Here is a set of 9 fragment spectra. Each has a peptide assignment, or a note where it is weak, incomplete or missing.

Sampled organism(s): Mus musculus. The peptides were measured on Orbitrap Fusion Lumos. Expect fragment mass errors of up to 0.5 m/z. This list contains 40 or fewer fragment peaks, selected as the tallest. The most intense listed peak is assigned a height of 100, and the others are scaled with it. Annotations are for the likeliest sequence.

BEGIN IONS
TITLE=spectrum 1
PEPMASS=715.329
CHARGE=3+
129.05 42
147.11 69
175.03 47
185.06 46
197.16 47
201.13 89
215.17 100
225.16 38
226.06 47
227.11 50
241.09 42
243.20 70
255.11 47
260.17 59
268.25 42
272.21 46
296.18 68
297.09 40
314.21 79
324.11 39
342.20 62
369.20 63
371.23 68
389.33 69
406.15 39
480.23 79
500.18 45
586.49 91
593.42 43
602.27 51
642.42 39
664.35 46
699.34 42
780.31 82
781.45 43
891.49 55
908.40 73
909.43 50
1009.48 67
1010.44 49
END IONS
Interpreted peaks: nothing assigned
Potential peptides: no peptide assigned
Neutral mass: 2142.965 Da

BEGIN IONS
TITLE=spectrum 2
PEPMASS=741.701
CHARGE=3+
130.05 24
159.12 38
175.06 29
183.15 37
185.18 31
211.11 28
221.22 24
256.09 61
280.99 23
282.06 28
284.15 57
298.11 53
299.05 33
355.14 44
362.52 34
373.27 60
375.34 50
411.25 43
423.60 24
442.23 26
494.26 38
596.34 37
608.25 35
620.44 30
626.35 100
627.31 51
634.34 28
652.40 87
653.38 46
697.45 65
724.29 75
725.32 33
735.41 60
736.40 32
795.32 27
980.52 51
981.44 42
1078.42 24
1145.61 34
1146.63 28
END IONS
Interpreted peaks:
| m/z | ion |
|---|---|
| 175.06 | y1 +R |
| 373.27 | y3 +PT |
| 724.29 | y6 +PSS(ph) |
| 795.32 | y7 +A |
| 981.44 | y8 +W |
| 1078.42 | y9 +P |
| 298.11 | b3 +TPV |
| 411.25 | b4 +L |
| 652.40 | b7 +PSG |
| 1145.61 | b12 |
| 442.23 | y4-H3PO4 |
| 626.35 | y6-H3PO4 |
| 697.45 | y7-H3PO4 |
| 980.52 | y9-H3PO4 |
| 634.34 | b7-H2O |
| 159.12 | Imm-W |
| 653.38 | b7 isotope |
| 725.32 | y6 isotope |
| 1146.63 | b12 isotope |
Potential peptides: {"TPVLPSGPPIADPWAPSS(ph)PTR": "90%"}
Mods: phosphorylation on S18 | Elemental formula: C98H152N25O32P | Explained intensity: 53% | From protein: Epsin-3 (Epn3, Q91W69) | Species: Mus musculus | Neutral mass: 2222.081 Da

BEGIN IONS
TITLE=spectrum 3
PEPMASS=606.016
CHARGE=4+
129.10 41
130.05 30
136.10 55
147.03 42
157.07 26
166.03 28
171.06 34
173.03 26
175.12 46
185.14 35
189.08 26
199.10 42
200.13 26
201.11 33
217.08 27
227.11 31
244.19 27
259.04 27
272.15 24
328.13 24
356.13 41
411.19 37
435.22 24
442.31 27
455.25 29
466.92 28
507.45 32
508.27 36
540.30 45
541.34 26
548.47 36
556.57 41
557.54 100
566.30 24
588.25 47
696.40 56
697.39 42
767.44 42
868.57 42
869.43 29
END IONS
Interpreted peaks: nothing assigned
Potential peptides: no confident match
Neutral mass: 2420.035 Da

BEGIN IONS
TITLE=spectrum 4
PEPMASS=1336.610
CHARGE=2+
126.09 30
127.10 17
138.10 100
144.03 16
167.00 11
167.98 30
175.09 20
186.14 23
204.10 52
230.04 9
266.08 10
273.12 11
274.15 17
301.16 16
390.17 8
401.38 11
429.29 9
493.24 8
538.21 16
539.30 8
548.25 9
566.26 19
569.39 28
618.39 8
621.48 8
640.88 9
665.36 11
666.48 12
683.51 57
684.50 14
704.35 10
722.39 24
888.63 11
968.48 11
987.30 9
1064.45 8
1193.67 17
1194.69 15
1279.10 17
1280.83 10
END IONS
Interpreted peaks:
| m/z | ion |
|---|---|
| 175.09 | y1 +R |
| 401.38 | y3 +LL |
| 569.39 | y5 +PA |
| 683.51 | y6 +N |
| 968.48 | y9 +GLD |
| 1193.67 | y11 +PQ |
| 1280.83 | y12 +S |
| 640.88 | y12²⁺ |
| 230.04 | b2 +TQ |
| 301.16 | b3 +A |
| 429.29 | b4 +Q |
| 566.26 | b5 +H |
| 665.36 | y6-H2O |
| 666.48 | y6-NH3 |
| 548.25 | b5-H2O |
| 722.39 | b7-H3PO4 |
| 273.12 | a3 |
| 538.21 | a5 |
| 1194.69 | y11 isotope |
Potential peptides: {"TQAQHSS(ph)PGEMASSPQGLDNPALLR": "60%", "TQAQHS(ph)SPGEMASSPQGLDNPALLR": "20%", "TQAQHSSPGEMAS(ph)SPQGLDNPALLR": "10%", "TQAQHSSPGEMASS(ph)PQGLDNPALLR": "5%"}
The doubt is over which residue is modified.
From protein: Protein DDI1 homolog 2 (Ddi2, A2ADY9) | Species: Mus musculus | Neutral mass: 2671.205 Da

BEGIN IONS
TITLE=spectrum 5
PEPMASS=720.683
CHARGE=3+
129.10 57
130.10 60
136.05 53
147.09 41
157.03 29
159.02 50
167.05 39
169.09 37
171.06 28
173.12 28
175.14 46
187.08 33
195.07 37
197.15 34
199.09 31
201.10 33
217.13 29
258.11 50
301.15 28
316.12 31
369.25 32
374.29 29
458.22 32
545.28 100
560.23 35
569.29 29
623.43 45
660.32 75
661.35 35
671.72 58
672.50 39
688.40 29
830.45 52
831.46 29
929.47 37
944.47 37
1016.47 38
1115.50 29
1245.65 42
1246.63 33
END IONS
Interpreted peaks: nothing assigned
Potential peptides: unassigned
Neutral mass: 2159.027 Da

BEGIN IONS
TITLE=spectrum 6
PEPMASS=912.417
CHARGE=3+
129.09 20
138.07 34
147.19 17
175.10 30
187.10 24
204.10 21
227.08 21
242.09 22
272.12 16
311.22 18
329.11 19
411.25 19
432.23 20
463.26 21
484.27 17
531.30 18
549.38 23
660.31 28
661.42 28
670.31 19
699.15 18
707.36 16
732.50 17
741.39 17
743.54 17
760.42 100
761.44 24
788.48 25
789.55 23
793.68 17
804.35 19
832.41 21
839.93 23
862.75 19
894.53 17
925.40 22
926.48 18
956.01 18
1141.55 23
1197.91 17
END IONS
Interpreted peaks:
| m/z | ion |
|---|---|
| 175.10 | y1 +R |
| 138.07 | y2²⁺ +V |
| 432.23 | y4 +AS |
| 531.30 | y5 +V |
| 660.31 | y6 +E |
| 788.48 | y7 +Q |
| 925.40 | y8 +H |
| 463.26 | y8²⁺ |
| 1141.55 | y10 +SE |
| 242.09 | b2 +LQ |
| 329.11 | b3 +S |
| 741.39 | b13²⁺ |
| 311.22 | b3-H2O |
| 484.27 | b5-NH3 |
| 707.36 | b7-H3PO4 |
| 732.50 | b13-H2O²⁺ |
| 832.41 | b15-H2O²⁺ or y22³⁺ |
Potential peptides: {"LQSATS(ph)HESMLTDLSEHQEVASVR": "25%", "LQSATSHESMLT(ph)DLSEHQEVASVR": "25%", "LQSATSHES(ph)MLTDLSEHQEVASVR": "15%", "LQS(ph)ATSHESMLTDLSEHQEVASVR": "15%"}
The doubt is over which residue is modified.
From protein: Rho GTPase-activating protein 7 (Dlc1, Q9R0Z9) | Species: Mus musculus | Neutral mass: 2734.229 Da

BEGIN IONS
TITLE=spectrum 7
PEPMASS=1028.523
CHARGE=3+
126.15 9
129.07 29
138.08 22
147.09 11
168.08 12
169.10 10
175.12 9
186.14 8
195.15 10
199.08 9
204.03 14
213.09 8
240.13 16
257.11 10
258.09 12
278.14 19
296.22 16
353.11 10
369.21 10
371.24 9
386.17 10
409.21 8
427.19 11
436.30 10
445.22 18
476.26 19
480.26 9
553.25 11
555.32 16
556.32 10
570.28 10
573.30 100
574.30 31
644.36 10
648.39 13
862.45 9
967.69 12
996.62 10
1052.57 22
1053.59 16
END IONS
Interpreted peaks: nothing assigned
Potential peptides: not identified
Neutral mass: 3082.547 Da

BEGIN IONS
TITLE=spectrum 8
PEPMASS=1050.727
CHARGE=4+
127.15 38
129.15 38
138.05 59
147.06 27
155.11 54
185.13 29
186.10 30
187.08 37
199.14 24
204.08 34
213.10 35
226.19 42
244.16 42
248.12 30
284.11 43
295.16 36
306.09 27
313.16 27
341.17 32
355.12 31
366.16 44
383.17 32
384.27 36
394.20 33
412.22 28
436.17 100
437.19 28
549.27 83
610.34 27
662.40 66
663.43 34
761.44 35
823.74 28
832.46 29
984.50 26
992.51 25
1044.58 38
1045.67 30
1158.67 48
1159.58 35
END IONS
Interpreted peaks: nothing assigned
Potential peptides: unidentified
Neutral mass: 4198.879 Da

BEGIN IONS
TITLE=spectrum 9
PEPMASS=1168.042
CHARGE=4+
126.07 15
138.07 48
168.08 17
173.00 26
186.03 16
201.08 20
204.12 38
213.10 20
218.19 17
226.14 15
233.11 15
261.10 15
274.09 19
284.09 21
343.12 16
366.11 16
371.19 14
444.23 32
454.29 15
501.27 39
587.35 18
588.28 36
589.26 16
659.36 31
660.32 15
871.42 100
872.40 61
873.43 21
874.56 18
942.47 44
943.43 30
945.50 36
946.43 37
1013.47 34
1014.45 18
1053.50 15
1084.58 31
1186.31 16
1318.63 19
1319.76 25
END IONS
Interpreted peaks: nothing assigned
Potential peptides: no confident match
Neutral mass: 4668.139 Da